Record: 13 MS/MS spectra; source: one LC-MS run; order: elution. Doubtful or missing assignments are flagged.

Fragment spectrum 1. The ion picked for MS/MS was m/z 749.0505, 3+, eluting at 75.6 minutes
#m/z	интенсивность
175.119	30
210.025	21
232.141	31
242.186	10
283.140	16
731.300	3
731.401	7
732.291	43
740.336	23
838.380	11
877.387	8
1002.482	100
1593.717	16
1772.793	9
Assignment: LKPGQKPQQTYVEQC(+57.02)LN(+0.98)GR - medium, 80%; else LKPGQKPQETYVEQC(+57.02)LNGR - very low, 5%
Peak annotations, assuming the first: 175.119 is y1; 232.141 is y2; 242.186 is b2; 283.140 is internal PGQ; 731.300 is y6-NH3; 740.336 is y12-NH3++; 877.387 is y7; 1002.482 is y17++; 1593.717 is y13

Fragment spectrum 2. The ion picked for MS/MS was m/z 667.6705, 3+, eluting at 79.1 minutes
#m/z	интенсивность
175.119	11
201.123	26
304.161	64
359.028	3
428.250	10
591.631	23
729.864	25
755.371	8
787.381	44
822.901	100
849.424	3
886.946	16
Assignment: DLKAN(+0.98)GNRVVLEGNTDER - fairly high, 85%
Peak annotations: 175.119 is y1; 201.123 is a2; 304.161 is y2; 428.250 is b4; 591.631 is y16+++; 729.864 is y13++; 787.381 is y14++; 822.901 is y15++; 849.424 is b16++; 886.946 is y16++

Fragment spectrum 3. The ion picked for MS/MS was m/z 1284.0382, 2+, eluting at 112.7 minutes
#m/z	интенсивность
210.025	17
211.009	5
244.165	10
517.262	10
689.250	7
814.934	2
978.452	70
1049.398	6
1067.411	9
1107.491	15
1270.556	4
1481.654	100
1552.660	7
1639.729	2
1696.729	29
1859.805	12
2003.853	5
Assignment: DGSMATGSYGSAPNYEPNSYSDAPK with an M+1 precursor - fairly high, 90%
Peak annotations: 244.165 is y2; 517.262 is y5; 689.250 is b8-H2O; 978.452 is y9; 1067.411 is b12-H2O; 1107.491 is y10; 1270.556 is y11; 1481.654 is y13; 1639.729 is y15; 1696.729 is y16; 1859.805 is y17; 2003.853 is y19

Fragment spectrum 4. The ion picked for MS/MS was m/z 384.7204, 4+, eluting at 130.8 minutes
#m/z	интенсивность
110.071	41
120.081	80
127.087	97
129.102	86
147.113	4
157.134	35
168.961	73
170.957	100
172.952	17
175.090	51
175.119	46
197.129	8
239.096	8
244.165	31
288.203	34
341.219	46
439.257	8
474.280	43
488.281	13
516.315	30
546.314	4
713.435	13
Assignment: AMQLGLHAPKFPPK with an M+1 precursor - fairly high, 90%
Peak annotations: 110.071 is Imm-H; 120.081 is Imm-F; 129.102 is y1-H2O; 147.113 is y1; 175.090 is a2; 244.165 is y2; 341.219 is y3; 488.281 is y4; 546.314 is y10++; 713.435 is y6

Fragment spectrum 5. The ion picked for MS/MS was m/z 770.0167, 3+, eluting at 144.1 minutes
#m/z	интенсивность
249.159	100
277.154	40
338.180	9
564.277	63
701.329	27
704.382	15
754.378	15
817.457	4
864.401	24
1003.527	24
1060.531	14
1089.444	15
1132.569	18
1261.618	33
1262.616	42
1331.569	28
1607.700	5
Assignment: C(+39.99)YGEARPGASGLEIYHPEYR - very low, 35%
Peak annotations: 338.180 is y2; 564.277 is y4; 701.329 is y5; 864.401 is y6; 1089.444 is b11; 1331.569 is b13; 1607.700 is b15

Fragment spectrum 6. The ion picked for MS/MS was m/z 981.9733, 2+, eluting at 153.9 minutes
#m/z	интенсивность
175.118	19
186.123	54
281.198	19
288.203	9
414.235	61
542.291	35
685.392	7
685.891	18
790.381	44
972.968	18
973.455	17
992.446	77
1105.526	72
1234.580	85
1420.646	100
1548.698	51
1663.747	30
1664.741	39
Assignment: GKLDGAWELSDNQMELR with an M+1 precursor - low, 50%; else GKIDGAWELSDNQMELR with an M+1 precursor - low, 50%
Mass alone cannot separate the I and L versions.
Peak annotations, assuming the first: 175.118 is y1; 186.123 is b2; 281.198 is b3-H2O; 288.203 is y2; 414.235 is b4; 542.291 is b6; 790.381 is y6; 972.968 is p-NH3++; 992.446 is y8; 1105.526 is y9; 1234.580 is y10; 1420.646 is y11; 1548.698 is y13; 1663.747 is y14; 1664.741 is y14 isotope

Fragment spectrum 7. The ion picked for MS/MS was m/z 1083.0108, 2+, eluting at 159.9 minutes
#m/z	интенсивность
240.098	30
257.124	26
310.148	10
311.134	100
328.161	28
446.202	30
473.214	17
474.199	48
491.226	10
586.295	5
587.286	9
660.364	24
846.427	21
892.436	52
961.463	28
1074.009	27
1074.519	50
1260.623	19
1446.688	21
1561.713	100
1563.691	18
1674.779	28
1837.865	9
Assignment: QQAYIN(+0.98)GEWLDADNGQTIK - high, 99%
Peak annotations: 240.098 is b2-NH3; 257.124 is b2; 310.148 is b3-H2O; 311.134 is b3-NH3; 328.161 is b3; 473.214 is b4-H2O; 474.199 is b4-NH3; 491.226 is b4; 586.295 is b5-H2O; 587.286 is b5-NH3; 660.364 is y6; 846.427 is y8; 961.463 is y9; 1074.009 is p-H2O++; 1074.519 is p-H2O++ isotope; 1260.623 is y11; 1446.688 is y13; 1561.713 is y14; 1674.779 is y15; 1837.865 is y16

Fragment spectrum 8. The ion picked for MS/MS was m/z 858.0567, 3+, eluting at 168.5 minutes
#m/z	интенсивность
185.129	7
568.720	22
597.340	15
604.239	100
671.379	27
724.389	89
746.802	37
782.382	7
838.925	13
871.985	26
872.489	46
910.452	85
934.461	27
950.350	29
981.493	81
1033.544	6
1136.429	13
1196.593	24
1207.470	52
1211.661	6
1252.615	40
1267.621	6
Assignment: C(+57.02)HTSMHN(-17.03)VWAIGDVAGEPMLAHR - very low, 35%
Peak annotations: 185.129 is internal AI; 568.720 is b9++; 604.239 is b10++; 724.389 is y6; 746.802 is b13++; 910.452 is y8; 950.350 is b8; 981.493 is y9; 1136.429 is b9; 1207.470 is b10; 1252.615 is y12

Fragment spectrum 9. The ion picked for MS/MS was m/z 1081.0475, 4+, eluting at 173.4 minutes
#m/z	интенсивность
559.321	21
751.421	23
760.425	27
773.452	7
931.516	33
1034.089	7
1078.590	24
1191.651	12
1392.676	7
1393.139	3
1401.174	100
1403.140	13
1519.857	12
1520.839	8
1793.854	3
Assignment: TNSPPLERPATLELISAPFM(+15.99)IIEYQGEVLYNGNQEEIK with an M+1 precursor - very low, 30%; else TNSPPLERPATLELISAPFM(+15.99)IIEYQGEVLYN(+0.98)GNQEEIK - very low, 20%; else ADPASLVLPPIMDPQYGYLSVNVETQAGDPHSLLNWTRR - very low, 5%
Peak annotations, assuming the first: 1392.676 is y24-NH3++; 1401.174 is y24++

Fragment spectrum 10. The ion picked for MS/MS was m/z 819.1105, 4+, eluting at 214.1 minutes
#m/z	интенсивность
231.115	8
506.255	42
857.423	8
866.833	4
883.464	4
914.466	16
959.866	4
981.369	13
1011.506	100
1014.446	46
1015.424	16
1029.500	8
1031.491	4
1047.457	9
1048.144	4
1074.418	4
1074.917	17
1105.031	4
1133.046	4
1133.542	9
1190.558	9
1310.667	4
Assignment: MVDDMNWDHASVREC(+57.02)DWLPGC(+57.02)FYLVR with an M+2 precursor - fairly high, 90%
Peak annotations: 231.115 is b2; 506.255 is y8++; 857.423 is y6; 914.466 is y7; 981.369 is b16++; 1011.506 is y8; 1014.446 is y24+++; 1047.457 is y25+++; 1074.418 is b17++; 1074.917 is b17++ isotope; 1133.046 is y18++; 1133.542 is y18++ isotope; 1190.558 is y19++; 1310.667 is y10

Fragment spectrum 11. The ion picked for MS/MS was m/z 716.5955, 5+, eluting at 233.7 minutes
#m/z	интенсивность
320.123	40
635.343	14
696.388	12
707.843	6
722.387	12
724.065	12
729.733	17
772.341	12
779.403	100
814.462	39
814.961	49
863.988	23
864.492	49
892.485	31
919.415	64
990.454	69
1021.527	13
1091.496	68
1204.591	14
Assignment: AKAPPLDLKAPGLHMVLFADTLGSLEIGSPVTYR with an M+1 precursor - low, 60%
Peak annotations: 635.343 is y5; 696.388 is y13++; 722.387 is y6; 729.733 is b21+++; 779.403 is y7; 892.485 is y8; 1021.527 is y9

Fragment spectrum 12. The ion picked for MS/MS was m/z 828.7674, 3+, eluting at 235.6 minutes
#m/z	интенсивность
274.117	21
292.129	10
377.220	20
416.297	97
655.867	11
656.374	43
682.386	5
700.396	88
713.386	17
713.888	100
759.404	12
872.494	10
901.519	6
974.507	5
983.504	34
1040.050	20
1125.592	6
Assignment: FSGLIETMDEAIKFPIWTEKK with an M+1 precursor - low, 60%
Peak annotations: 274.117 is b3-H2O; 292.129 is b3; 901.519 is y7; 974.507 is y16-H2O++; 983.504 is y16++; 1040.050 is y17++

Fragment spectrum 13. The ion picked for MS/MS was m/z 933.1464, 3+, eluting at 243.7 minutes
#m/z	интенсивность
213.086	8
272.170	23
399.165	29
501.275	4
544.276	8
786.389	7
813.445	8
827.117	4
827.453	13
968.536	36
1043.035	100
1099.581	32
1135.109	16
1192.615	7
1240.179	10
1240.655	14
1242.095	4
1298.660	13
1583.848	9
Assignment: SLPDWLPDELARDYQLAPLDEAIR with an M+1 precursor - low, 60%
Peak annotations: 213.086 is internal PD; 399.165 is internal PDW; 813.445 is y7; 1043.035 is y18++; 1099.581 is y19++; 1192.615 is y20++; 1298.660 is y22++

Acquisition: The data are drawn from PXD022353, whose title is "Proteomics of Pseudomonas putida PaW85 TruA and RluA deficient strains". The sample was sourced from Pseudomonas putida KT2440. Sample details: strain: PaW85 (KT2440 isogenic); material: whole cells; genotype: wild type; medium: M9 glucose + casamino acids; time: mid-log phase. Cleaved with trypsin. What were the spectra measured on? LTQ Orbitrap XL.